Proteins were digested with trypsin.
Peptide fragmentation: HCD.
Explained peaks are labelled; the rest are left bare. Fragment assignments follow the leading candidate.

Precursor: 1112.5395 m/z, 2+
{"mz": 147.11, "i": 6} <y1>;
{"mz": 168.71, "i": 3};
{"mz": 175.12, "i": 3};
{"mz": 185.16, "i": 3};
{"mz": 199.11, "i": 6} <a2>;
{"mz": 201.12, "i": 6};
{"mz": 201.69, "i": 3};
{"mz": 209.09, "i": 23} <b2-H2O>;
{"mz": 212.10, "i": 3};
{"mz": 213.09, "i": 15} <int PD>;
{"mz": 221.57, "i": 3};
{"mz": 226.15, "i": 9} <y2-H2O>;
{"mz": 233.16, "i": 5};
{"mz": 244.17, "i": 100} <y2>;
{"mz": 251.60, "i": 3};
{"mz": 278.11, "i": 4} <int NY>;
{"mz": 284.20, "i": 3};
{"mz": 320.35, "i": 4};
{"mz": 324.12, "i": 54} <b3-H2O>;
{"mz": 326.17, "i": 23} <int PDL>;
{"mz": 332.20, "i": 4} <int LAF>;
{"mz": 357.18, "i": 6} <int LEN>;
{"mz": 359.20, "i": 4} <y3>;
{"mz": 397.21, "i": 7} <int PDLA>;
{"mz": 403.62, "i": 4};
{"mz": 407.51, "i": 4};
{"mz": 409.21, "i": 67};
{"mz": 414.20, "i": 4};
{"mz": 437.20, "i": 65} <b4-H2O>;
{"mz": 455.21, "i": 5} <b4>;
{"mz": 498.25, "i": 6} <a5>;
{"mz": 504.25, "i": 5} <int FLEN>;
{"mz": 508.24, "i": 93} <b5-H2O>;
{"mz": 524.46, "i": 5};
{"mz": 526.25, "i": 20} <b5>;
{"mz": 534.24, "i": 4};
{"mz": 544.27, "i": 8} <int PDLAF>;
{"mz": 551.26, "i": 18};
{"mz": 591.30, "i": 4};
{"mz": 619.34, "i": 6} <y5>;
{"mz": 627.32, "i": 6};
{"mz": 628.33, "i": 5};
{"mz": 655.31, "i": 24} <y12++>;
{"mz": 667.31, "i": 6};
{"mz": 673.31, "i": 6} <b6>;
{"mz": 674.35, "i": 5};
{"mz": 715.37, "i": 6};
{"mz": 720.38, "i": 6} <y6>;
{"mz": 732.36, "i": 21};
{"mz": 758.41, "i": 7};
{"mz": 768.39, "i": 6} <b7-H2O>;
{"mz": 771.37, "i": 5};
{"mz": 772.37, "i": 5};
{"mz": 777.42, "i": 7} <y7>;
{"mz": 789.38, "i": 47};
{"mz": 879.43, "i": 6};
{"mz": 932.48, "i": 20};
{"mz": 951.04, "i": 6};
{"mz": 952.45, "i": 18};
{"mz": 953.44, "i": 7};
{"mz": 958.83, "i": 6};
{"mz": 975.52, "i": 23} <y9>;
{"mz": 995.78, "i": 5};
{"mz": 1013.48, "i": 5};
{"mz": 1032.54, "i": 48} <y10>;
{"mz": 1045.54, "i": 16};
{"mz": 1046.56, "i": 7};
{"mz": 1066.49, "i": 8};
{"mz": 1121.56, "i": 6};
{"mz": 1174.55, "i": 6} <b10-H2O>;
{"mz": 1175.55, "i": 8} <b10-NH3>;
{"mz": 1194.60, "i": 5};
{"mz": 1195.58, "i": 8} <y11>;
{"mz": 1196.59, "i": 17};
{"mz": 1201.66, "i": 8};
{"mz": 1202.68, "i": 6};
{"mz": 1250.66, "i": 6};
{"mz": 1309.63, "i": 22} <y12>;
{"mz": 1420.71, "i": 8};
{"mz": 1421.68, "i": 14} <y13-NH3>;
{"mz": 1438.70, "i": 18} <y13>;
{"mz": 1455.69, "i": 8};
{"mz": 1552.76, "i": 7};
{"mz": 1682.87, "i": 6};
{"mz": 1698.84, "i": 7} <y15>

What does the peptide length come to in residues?
20 amino acid residues.

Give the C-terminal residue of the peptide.
Lysine, written K.

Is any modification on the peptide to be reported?
No reportable modification.

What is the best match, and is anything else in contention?
EPDLAFLENYGPTGTFIDPK
Confidence: near certain

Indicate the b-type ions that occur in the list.
b4, b5 and b6.

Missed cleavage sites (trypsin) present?
No site was missed.

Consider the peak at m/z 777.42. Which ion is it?
The peak at m/z 777.42 is assigned to y7, which represents the last 7 residues (GTFIDPK), charge 1+.